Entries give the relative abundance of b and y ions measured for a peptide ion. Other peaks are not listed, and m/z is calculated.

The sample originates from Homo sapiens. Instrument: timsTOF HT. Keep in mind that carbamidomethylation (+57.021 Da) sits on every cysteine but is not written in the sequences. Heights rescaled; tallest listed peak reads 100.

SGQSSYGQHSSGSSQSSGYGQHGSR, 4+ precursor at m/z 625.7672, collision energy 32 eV
431.202 69 = y8 2+ / 447.183 31 = b5 / 518.234 70 = y10 2+ / 582.263 75 = y11 2+ / 641.311 100 = y6 / 784.838 75 = y16 2+ / 804.375 38 = y7 / 948.428 73 = y9
1035.460 56 = y10

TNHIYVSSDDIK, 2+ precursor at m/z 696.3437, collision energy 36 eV
260.197 29 = y2 / 353.157 72 = b3 / 375.224 66 = y3 / 466.241 77 = b4 / 577.283 21 = y5 / 629.304 34 = b5 / 664.315 42 = y6 / 728.373 57 = b6
763.383 23 = y7 / 926.447 55 = y8 / 1039.531 100 = y9 / 1132.491 34 = b10

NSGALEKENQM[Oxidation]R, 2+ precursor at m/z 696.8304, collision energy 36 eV
330.141 94 = b4 / 443.225 58 = b5 / 693.298 73 = y5 / 821.393 100 = y6 / 829.405 88 = b8 / 950.436 92 = y7 / 1134.557 77 = y9 / 1218.542 84 = b11

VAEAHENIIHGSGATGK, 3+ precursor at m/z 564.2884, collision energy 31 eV
300.155 69 = b3 / 305.182 34 = y3 / 357.680 78 = y8 2+ / 371.193 46 = b4 / 508.251 35 = b5 / 527.786 74 = y11 2+ / 577.294 58 = y7 / 637.294 27 = b6
696.355 83 = y14 2+ / 714.353 77 = y8 / 751.337 54 = b7 / 760.876 100 = y15 2+ / 772.876 19 = b16 2+ / 796.395 42 = y16 2+ / 864.421 41 = b8 / 977.505 45 = b9
1183.607 15 = y12

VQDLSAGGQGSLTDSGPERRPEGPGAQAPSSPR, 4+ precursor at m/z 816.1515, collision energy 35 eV
343.161 34 = b3 / 456.245 39 = b4 / 543.277 100 = b5 / 543.289 33 = y5 / 671.336 51 = b7 / 728.357 22 = b8 / 966.985 29 = y19 2+ / 967.496 59 = y10

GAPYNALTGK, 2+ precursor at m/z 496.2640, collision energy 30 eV
305.182 80 = y3 / 489.303 49 = y5 / 603.346 100 = y6 / 766.409 45 = y7 / 863.462 82 = y8